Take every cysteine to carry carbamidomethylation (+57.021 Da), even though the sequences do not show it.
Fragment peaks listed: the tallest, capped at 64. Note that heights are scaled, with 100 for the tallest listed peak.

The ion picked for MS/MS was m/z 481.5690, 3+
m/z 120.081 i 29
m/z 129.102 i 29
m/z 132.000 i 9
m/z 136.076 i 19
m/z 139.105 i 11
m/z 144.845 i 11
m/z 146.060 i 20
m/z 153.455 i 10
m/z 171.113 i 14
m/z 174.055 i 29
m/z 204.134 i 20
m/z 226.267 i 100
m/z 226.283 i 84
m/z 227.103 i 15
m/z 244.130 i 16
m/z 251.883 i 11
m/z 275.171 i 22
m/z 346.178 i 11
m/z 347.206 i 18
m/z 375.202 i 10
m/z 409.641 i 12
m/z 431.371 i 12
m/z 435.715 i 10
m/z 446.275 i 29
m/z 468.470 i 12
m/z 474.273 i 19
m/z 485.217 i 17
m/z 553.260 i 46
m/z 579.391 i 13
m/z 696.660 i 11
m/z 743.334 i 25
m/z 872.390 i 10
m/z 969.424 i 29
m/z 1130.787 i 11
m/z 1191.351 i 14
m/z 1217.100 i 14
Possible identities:
- VGLGFPEW[Trp->Kynurenin]YDAGK [90%]
Monoisotopic mass: 1441.6878 Da
Precursor error: -1.8 ppm
Bond coverage: 5 of 12
Peak annotations:
m/z 120.081 i 29 id F immonium
m/z 129.102 i 29 id a2
m/z 132.000 i 9 id n/a
m/z 136.076 i 19 id Y immonium
m/z 139.105 i 11 id n/a
m/z 144.845 i 11 id n/a
m/z 146.060 i 20 id n/a
m/z 153.455 i 10 id n/a
m/z 171.113 i 14 id n/a
m/z 174.055 i 29 id n/a
m/z 204.134 i 20 id y2
m/z 226.267 i 100 id n/a
m/z 226.283 i 84 id n/a
m/z 227.103 i 15 id n/a
m/z 244.130 i 16 id n/a
m/z 251.883 i 11 id n/a
m/z 275.171 i 22 id y3
m/z 346.178 i 11 id n/a
m/z 347.206 i 18 id n/a
m/z 375.202 i 10 id int. GLGF
m/z 409.641 i 12 id n/a
m/z 431.371 i 12 id n/a
m/z 435.715 i 10 id n/a
m/z 446.275 i 29 id a5
m/z 468.470 i 12 id n/a
m/z 474.273 i 19 id b5
m/z 485.217 i 17 id y8 2+
m/z 553.260 i 46 id y5
m/z 579.391 i 13 id n/a
m/z 696.660 i 11 id n/a
m/z 743.334 i 25 id y6
m/z 872.390 i 10 id n/a
m/z 969.424 i 29 id y8
m/z 1130.787 i 11 id n/a
m/z 1191.351 i 14 id n/a
m/z 1217.100 i 14 id n/a

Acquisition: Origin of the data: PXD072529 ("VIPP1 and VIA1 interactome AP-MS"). The study's record names Synechocystis sp. PCC 6803 and Chlamydomonas reinhardtii. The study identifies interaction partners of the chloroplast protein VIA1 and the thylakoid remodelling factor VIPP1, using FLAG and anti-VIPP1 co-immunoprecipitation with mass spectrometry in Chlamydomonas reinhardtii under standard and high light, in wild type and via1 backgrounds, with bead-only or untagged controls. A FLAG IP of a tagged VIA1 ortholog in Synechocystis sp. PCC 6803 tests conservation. The sample: extract: co-immunoprecipitation eluate, in-gel trypsin digest. The proteins had been digested by trypsin. The method of fragmentation was HCD.